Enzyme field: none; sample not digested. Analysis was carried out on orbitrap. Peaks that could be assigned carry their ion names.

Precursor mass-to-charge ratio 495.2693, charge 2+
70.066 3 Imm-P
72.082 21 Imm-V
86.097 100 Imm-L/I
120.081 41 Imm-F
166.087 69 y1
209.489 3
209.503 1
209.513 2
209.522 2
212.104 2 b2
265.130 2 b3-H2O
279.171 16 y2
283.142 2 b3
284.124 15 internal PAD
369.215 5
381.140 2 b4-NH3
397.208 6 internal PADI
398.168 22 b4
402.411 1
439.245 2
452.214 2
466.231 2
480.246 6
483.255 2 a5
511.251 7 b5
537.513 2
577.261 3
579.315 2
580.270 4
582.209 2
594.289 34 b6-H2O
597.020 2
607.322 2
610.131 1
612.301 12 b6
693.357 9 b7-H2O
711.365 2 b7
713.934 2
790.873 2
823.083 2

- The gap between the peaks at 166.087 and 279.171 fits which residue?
  Observed difference: 113.084. Matching residue: leucine or isoleucine (L/I). Residue mass: 113.084.

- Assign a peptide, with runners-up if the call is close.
  * NPADITVLF (prob. 99%)

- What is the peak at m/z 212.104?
  The peak at m/z 212.104 is b2: the first 2 residues (NP), charge 1+.

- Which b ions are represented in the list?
  b2, b3, b4, b5, b6 and b7.

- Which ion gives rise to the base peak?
  m/z 86.097, ion Imm-L/I, the immonium ion of leucine or isoleucine.

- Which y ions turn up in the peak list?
  y1 and y2.